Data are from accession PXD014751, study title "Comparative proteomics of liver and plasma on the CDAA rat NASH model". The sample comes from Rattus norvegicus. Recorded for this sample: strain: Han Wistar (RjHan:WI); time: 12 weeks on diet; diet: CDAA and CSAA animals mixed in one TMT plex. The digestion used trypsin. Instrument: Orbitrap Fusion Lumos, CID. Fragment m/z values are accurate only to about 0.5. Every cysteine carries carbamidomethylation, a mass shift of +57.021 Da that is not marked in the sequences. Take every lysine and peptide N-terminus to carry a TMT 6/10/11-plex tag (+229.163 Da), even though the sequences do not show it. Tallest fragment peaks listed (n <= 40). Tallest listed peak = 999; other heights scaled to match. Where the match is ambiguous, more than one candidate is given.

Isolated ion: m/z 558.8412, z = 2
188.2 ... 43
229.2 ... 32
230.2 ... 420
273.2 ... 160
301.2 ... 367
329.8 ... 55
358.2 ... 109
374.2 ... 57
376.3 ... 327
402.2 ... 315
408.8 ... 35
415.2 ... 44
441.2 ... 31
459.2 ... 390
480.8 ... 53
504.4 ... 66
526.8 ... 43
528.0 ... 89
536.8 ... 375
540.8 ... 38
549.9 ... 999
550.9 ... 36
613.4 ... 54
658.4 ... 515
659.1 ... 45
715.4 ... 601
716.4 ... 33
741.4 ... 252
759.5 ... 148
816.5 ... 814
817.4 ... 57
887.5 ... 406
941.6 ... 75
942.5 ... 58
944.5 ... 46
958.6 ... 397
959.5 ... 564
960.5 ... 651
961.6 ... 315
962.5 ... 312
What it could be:
1) ATGPGQK [very likely]
Precursor error: -2.3 ppm | Measured neutral mass: 1115.668 Da | Residues the ladder does not order: P4-G5
Labelled peaks:
188.2 ... 43 ?
229.2 ... 32 ?
230.2 ... 420 ?
273.2 ... 160 a1+
301.2 ... 367 b1+
329.8 ... 55 y4++
358.2 ... 109 y1-H2O+ or y5++
374.2 ... 57 a2+
376.3 ... 327 y1+
402.2 ... 315 b2+
408.8 ... 35 y6++
415.2 ... 44 ?
441.2 ... 31 b3-H2O+
459.2 ... 390 b3+
480.8 ... 53 ?
504.4 ... 66 y2+
526.8 ... 43 ?
528.0 ... 89 ?
536.8 ... 375 ?
540.8 ... 38 ?
549.9 ... 999 prec-H2O++
550.9 ... 36 ?
613.4 ... 54 b5+
658.4 ... 515 y4+
659.1 ... 45 ?
715.4 ... 601 y5+
716.4 ... 33 y5+ isotope
741.4 ... 252 b6+
759.5 ... 148 ?
816.5 ... 814 y6+
817.4 ... 57 y6+ isotope
887.5 ... 406 ?
941.6 ... 75 ?
942.5 ... 58 ?
944.5 ... 46 ?
958.6 ... 397 ?
959.5 ... 564 ?
960.5 ... 651 ?
961.6 ... 315 ?
962.5 ... 312 ?